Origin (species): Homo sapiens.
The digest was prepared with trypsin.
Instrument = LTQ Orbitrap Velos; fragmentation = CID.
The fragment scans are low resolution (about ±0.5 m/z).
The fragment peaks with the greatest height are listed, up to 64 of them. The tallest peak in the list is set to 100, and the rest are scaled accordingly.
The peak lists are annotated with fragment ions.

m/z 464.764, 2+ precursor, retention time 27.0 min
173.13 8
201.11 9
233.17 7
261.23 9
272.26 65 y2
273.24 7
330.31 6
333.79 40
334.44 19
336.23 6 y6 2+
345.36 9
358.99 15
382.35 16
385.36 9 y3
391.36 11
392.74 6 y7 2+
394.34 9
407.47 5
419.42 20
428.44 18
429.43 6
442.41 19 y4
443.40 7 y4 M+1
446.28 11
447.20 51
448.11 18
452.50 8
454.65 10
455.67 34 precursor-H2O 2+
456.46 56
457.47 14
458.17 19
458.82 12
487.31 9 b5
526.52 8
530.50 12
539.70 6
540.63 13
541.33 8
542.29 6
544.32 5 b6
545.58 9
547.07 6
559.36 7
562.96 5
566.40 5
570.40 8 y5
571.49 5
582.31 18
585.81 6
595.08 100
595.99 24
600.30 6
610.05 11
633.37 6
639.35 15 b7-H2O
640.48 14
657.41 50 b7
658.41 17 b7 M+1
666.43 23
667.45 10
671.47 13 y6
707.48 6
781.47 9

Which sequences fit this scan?
GSITQGIPR [0.90]; else SPSGLKSPR [0.05]
More than one peptide fits the precursor and some of the fragments.

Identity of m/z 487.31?
That peak, m/z 487.31, is b5: the first 5 residues (GSITQ), charge 1+.